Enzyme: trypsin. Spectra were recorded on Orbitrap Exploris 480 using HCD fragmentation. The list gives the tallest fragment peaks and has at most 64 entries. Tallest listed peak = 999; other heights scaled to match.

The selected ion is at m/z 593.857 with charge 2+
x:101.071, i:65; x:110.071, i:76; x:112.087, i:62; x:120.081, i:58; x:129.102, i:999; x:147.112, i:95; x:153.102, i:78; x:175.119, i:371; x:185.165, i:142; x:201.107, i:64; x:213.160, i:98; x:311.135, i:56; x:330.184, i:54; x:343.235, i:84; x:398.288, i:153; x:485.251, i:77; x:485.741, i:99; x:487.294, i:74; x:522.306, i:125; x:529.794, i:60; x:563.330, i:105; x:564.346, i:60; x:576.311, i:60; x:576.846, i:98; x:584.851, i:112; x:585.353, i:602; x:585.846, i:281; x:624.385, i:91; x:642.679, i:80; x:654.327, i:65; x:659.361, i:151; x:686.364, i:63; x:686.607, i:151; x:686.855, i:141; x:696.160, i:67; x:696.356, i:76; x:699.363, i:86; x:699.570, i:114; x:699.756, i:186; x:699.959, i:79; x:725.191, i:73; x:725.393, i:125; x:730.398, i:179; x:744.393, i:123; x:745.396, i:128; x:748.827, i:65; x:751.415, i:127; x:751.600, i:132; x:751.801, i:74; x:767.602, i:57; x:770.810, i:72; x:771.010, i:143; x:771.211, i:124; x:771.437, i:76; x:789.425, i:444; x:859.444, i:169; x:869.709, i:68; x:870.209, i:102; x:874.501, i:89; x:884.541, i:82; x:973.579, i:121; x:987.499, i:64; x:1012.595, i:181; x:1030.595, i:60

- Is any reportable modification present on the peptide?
  Negative.

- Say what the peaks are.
  * 175.119 = y1
* 563.330 = y4
* 789.425 = y6
* 398.288 = b3
* 624.385 = b5
* 884.541 = b7
* 1012.595 = b8
* 584.851 = prec-H2O++
* 101.071 = imm Q
* 112.087 = imm R-NH3
* 120.081 = imm F

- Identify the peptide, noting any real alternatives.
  {"KLRPEFIQR": "99%"}
Probably co-isolated: EAQEAHSFIR (2+), giving y4 522.306, y5 659.361, y6 730.398, y7 859.444, y8 987.499